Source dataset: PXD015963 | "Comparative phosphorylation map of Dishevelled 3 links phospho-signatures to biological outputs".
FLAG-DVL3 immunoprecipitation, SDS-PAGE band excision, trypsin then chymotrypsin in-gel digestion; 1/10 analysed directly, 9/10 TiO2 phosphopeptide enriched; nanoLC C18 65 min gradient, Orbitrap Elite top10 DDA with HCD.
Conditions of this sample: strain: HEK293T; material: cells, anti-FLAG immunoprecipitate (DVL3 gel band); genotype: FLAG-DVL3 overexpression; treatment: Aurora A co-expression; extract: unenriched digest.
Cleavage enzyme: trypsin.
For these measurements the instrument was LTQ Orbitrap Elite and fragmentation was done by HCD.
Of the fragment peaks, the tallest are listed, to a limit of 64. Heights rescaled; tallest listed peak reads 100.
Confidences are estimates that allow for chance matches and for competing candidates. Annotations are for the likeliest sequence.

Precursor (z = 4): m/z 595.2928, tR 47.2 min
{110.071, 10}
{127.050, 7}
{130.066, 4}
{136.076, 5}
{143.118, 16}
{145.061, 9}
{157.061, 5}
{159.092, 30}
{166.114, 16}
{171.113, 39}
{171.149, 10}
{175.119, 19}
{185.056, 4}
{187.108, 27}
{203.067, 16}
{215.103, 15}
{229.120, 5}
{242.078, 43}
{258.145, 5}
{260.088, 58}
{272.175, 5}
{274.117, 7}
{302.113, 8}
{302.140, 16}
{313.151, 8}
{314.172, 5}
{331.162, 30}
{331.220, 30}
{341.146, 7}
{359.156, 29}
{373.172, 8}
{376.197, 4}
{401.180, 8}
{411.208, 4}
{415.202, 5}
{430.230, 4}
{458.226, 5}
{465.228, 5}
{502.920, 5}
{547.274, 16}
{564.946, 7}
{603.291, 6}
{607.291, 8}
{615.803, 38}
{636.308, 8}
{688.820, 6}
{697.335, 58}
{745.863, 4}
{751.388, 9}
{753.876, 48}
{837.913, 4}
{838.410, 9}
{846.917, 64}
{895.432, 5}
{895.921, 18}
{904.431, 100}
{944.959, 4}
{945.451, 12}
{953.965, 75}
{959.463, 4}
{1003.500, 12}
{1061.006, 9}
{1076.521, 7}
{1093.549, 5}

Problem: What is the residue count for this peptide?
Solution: It contains 20 residues.

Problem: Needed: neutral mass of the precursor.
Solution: 2377.142 Da = 4 × (m/z − 1.00728).

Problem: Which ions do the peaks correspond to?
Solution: 175.12 [y_1] | 331.22 [y_2] | 166.11 [y_2^2] | 751.39 [y_6] | 376.20 [y_6^2] | 1093.55 [y_9] | 547.27 [y_9^2] | 615.80 [y_10^2] | 697.34 [y_11^2] | 465.23 [y_11^3] | 753.88 [y_12^2] | 502.92 [y_12^3] | 846.92 [y_13^2] | 564.95 [y_13^3] | 904.43 [y_14^2] | 603.29 [y_14^3] | 953.97 [y_15^2] | 636.31 [y_15^3] | 1003.50 [y_16^2] | 1061.01 [y_17^2] | 171.11 [b_2] | 258.15 [b_3] | 373.17 [b_4] | 1076.52 [y_9-NH3] | 607.29 [y_10-NH3^2] | 688.82 [y_11-NH3^2] | 837.91 [y_13-H2O^2] | 838.41 [y_13-NH3^2] | 895.43 [y_14-H2O^2] | 895.92 [y_14-NH3^2] | 944.96 [y_15-H2O^2] | 945.45 [y_15-NH3^2] | 143.12 [a_2] | 127.05 [GS-H2O internal] | 145.06 [GS internal] | 185.06 [SD-H2O internal] | 187.11 [DV-CO internal] | 203.07 [SD internal] | 215.10 [DV internal] | 229.12 [VE internal] | 242.08 [GSD-H2O internal] | 260.09 [GSD internal] | 274.12 [DW-CO internal] | 302.11 [DW internal] | 314.17 [DVV internal] | 359.16 [GSDV internal] | 401.18 [VDW internal] | 110.07 [immonium H] | 136.08 [immonium Y] | 159.09 [immonium W]

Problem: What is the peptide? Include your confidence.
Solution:
* IGSDVVDWLYHNVEGFTDRR (99%)

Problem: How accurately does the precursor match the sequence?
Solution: -1.3 ppm, based on a calculated m/z of 595.2936.

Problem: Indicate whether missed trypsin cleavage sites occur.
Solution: 1, C-terminal to R19.

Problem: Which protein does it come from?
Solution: Segment polarity protein dishevelled homolog DVL-3 (DVL3, Q92997), residues 443 to 462.